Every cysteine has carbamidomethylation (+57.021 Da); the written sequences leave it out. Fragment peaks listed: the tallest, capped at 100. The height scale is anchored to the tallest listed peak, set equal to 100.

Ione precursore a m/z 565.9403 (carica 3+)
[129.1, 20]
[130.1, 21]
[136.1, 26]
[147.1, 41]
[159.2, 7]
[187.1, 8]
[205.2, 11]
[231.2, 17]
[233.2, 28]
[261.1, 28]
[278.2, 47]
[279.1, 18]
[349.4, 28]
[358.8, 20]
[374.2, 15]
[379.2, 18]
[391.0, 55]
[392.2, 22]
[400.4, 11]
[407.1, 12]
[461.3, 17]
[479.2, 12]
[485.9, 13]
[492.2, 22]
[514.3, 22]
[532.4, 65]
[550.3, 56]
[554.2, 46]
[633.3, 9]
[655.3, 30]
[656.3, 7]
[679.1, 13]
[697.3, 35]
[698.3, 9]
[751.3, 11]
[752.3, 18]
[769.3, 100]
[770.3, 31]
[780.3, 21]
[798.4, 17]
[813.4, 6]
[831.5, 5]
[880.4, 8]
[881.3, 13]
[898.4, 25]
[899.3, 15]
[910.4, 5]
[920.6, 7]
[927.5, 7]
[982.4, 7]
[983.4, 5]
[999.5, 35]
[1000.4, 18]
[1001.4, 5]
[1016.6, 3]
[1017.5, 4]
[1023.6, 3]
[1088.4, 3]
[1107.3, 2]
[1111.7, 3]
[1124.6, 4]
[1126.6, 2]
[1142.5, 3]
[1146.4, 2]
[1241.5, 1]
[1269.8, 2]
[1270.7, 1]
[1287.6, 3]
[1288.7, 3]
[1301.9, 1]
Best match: (+42.01)-VHLSAM(+15.99)TENTYLMK
ID confidence: more likely than not, 80%
Precursor neutral mass: 1694.799 Da
Peak labels: 129.1 y1-H2O | 130.1 y1-NH3 | 136.1 Imm-Y | 147.1 y1 | 261.1 b2-H2O or y2-NH3 | 278.2 y2 | 349.4 b6^2 | 374.2 b3-H2O or y3-NH3 | 461.3 b4-H2O | 479.2 b4 | 550.3 b5 | 554.2 y4 | 655.3 y5 | 656.3 y5 M+1 | 697.3 b6 | 698.3 b6 M+1 | 751.3 y6-H2O | 752.3 y6-NH3 | 769.3 y6 | 770.3 y6 M+1 | 780.3 b7-H2O | 798.4 b7 | 880.4 y7-H2O | 881.3 y7-NH3 | 898.4 y7 | 899.3 y7 M+1 | 927.5 b8 | 982.4 y8-NH3 | 983.4 y8-NH3 M+1 | 999.5 y8 | 1000.4 y8 M+1 | 1124.6 b10-H2O | 1142.5 b10 | 1146.4 y9

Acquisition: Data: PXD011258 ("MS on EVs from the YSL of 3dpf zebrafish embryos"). The biological source of the sample is Danio rerio. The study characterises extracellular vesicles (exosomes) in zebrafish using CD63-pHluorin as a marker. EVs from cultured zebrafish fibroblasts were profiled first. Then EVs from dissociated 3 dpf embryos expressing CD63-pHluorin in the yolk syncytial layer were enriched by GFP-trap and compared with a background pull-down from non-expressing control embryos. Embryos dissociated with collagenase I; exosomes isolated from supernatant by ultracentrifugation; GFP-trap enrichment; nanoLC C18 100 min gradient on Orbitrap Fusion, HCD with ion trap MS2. Experimental condition: material: extracellular vesicles. Protease used: trypsin. How were the spectra acquired? On LTQ Orbitrap, using HCD. Fragments were measured at unit resolution, so match them within 0.5 m/z.